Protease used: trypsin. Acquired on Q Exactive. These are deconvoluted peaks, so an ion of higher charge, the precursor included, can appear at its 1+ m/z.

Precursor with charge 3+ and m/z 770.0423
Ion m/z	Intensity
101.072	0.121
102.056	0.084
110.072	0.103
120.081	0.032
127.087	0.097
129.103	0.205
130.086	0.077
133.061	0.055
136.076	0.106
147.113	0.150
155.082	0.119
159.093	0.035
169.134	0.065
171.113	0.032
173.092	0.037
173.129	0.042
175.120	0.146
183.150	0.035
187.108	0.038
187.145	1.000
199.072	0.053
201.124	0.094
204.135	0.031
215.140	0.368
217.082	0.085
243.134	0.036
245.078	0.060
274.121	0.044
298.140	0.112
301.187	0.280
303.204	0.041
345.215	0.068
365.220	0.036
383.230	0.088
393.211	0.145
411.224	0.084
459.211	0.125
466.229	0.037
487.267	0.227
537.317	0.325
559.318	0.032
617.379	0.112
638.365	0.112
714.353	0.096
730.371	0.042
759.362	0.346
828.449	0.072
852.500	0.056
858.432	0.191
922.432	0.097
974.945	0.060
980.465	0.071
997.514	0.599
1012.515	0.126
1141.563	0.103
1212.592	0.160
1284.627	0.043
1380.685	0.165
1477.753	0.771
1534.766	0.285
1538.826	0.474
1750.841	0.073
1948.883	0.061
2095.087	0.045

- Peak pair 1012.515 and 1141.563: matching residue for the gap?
  The gap equals 129.048 and corresponds to glutamate (E), which has a residue mass of 129.043.

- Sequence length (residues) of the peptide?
  22 amino acid residues.

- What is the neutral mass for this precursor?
  That works out to 2307.105 Da: (m/z − 1.00728) × 3.

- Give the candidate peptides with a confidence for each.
  TIEDVSEGPPAAEC[Carbamidomethyl]TLTPHGVK, probability 99%

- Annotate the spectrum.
  102.056 -> E immonium | 110.072 -> H immonium | 127.087 -> int(GP-CO) | 129.103 -> y(1)-H2O | 130.086 -> y(1)-NH3 | 147.113 -> y(1) | 155.082 -> int(GP) | 187.108 -> int(VS) | 187.145 -> a(2) | 199.072 -> int(SE-H2O) | 215.140 -> b(2) | 217.082 -> int(SE) | 243.134 -> int(IE) | 245.078 -> int(ED) | 303.204 -> y(3) | 459.211 -> b(4) | 466.229 -> int(PPAAE) | 537.317 -> y(5) | 638.365 -> y(6) | 730.371 -> y(14)-H2O 2+ | 759.362 -> y(15)-NH3 2+ | 852.500 -> y(8) | 1012.515 -> y(9) | 1141.563 -> y(10) | 1212.592 -> y(11) | 1380.685 -> y(13) | 1477.753 -> y(14) | 1534.766 -> y(15) | 1750.841 -> y(17)